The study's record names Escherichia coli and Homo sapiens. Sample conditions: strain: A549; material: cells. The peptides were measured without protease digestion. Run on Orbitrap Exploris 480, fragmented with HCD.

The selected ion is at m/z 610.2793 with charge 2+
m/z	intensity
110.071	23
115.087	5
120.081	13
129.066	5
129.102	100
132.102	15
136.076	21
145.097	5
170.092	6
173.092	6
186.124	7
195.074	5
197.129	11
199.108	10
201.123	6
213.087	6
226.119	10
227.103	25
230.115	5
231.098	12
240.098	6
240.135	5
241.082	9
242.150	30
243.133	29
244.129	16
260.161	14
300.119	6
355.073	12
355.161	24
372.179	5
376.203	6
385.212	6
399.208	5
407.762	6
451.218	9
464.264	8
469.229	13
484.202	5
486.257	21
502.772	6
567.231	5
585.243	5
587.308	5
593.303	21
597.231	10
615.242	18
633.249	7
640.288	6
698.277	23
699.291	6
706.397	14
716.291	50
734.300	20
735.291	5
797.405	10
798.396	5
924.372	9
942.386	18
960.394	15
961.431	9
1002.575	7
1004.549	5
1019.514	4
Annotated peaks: 132.102 is y1, 260.161 is y2, 486.257 is y4, 587.308 is y5, 633.249 is b5, 734.300 is b6, 960.394 is b8, 242.150 is y2-H2O, 243.133 is y2-NH3, 372.179 is y3-NH3, 469.229 is y4-NH3, 241.082 is b2-H2O, 484.202 is b4-H2O, 615.242 is b5-H2O, 716.291 is b6-H2O, 942.386 is b8-H2O, 231.098 is a2, 355.161 is internal PEQ
Rank 1: EEDKMTPEQL (0.90)
Formula: C50H82N12O21S | Theoretical neutral mass: 1218.5438 Da | Precursor mass error: +0.2 ppm | Observed mass: 1218.544 Da | Order not shown by the fragments: E1-M5, P7-E8